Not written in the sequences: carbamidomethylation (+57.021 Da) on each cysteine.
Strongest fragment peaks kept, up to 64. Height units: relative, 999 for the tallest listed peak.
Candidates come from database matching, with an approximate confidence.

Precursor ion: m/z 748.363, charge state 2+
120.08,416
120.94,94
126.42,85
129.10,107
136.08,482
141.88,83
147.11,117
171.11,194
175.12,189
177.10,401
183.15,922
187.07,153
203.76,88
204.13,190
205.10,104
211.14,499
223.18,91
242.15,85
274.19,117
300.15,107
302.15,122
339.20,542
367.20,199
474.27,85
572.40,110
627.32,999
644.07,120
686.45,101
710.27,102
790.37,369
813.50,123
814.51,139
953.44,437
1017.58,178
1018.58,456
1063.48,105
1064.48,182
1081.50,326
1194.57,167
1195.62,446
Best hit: GFPLQYYPYYGK
P(correct): 0.99
Next best: none in contention
Modified residues: none
Chemical formula: C76H98N14O18
Monoisotopic mass: 1494.7184 Da
Matched intensity: 68%
Bond coverage: 9 of 11
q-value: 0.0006
Protein: Sodium/potassium-transporting ATPase subunit beta-1 (Atp1b1, P14094)
Termini: one end was not made by the enzyme
Annotation: y1 (147.11), y2 (204.13), y3 (367.20), y5 (627.32), y6 (790.37), y7 (953.44), y8 (1081.50), y9 (1194.57), b2 (205.10), b3 (302.15), y1-H2O (129.10), y8-NH3 (1064.48), a2 (177.10), PL-CO internal (183.15), PL internal (211.14), LQ internal (242.15), PLQ internal (339.20), imm F (120.08), imm Y (136.08)

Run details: Sample origin: Mus musculus. Recorded for this sample: material: whole brain lysate immunoprecipitate; treatment: control IgG IP; extract: gel plug in-gel tryptic digest. Protein cleavage by trypsin. Instrument: Q Exactive Plus; fragmentation: HCD.